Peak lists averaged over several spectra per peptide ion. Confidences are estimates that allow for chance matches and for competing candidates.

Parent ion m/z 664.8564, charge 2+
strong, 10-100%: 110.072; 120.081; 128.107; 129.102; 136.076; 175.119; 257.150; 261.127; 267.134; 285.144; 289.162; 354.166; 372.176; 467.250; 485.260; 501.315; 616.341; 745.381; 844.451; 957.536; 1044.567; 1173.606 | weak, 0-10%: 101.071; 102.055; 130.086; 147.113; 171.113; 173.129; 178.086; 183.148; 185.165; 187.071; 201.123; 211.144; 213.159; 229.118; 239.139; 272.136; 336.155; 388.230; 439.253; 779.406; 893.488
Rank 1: (+42.01)-LESLVEDLVNR (0.99)
Mods: acetylation on the N-terminus | Elemental formula: C57H97N15O21 | Monoisotopic mass: 1327.6983 Da | Intensity explained: 81% | Protein: Chaperone protein DnaK (dnaK, P0A6Y8) | Organism: Escherichia coli | Stretches of unproven order: none
Assignments: 102.055 imm. E, 128.107 a1, 173.129 internal SL-CO, 175.119 y1, 185.165 internal LV-CO, 201.123 internal SL, 213.159 internal LV, 229.118 internal VE, 257.150 a2, 267.134 b2-H2O, 272.136 y2-NH3, 285.144 b2, 289.162 y2, 354.166 b3-H2O, 372.176 b3, 388.230 y3, 467.250 b4-H2O, 485.260 b4, 501.315 y4, 616.341 y5, 745.381 y6, 844.451 y7, 957.536 y8, 1044.567 y9, 1173.606 y10

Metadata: The biological source of the sample is Escherichia coli. For these spectra the fragmentation method was HCD.